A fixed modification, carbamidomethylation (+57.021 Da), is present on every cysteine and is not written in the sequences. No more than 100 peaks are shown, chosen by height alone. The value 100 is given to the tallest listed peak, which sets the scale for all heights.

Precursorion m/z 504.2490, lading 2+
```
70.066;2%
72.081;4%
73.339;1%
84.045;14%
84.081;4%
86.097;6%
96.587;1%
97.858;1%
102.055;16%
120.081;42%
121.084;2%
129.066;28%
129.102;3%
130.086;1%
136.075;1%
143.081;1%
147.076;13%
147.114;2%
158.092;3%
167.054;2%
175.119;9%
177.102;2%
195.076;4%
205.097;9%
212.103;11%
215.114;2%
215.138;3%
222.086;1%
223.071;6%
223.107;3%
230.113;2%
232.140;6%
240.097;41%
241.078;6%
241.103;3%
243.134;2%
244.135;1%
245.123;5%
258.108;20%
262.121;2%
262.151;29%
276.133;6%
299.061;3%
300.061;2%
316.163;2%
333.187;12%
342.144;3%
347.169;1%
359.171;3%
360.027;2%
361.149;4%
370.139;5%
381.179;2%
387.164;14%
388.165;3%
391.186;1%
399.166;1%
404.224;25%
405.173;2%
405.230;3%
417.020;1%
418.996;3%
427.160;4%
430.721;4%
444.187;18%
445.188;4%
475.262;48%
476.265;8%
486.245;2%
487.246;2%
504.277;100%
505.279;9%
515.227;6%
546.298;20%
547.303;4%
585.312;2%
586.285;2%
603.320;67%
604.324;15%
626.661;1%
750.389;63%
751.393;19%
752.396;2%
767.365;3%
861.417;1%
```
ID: EQFGAAATGR (high)
Modifications: none; Chemical formula: C42H66N14O15; Error: +0.2 ppm; Intensity explained: 68%; Cleavages seen: 8 of 9; From protein: Superoxide dismutase (BATR1942_10825, A0ABM5LYY9); Organism: Bacillus atrophaeus; Observed mass: 1006.483 Da; Order not fixed by the main ion series: E1-Q2
Ions assigned: 84.045 is E-H2O immonium; 102.055 is a1+; 120.081 is F immonium; 121.084 is F immonium isotope; 129.066 is GA internal; 143.081 is AA internal; 158.092 is y1-NH3+; 175.119 is y1+; 177.102 is FG-CO internal; 205.097 is FG internal; 215.114 is y2-NH3+; 230.113 is a2+; 232.140 is y2+; 240.097 is b2-H2O+; 241.078 is b2-NH3+; 241.103 is b2-H2O+ isotope; 258.108 is b2+; 276.133 is QF internal; 316.163 is y3-NH3+; 333.187 is y3+; 347.169 is FGAA internal; 387.164 is b3-H2O+; 388.165 is b3-H2O+ isotope; 404.224 is y4+; 405.173 is b3+; 405.230 is y4+ isotope; 430.721 is y9-H2O++; 444.187 is b4-H2O+; 445.188 is b4-H2O+ isotope; 475.262 is y5+; 476.265 is y5+ isotope; 515.227 is b5-H2O+; 546.298 is y6+; 547.303 is y6+ isotope; 585.312 is y7-H2O+; 603.320 is y7+; 604.324 is y7+ isotope; 750.389 is y8+; 751.393 is y8+ isotope; 752.396 is y8+ 2nd isotope; 861.417 is y9-NH3+

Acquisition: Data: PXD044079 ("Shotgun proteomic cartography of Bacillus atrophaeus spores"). The sample comes from Bacillus atrophaeus ATCC 9372. Sample conditions: strain: ATCC 9372; material: spores; extract: SDS-PAGE single band, trypsin digest. Proteolysis: trypsin. The mass spectrometer used for acquisition was Q Exactive HF.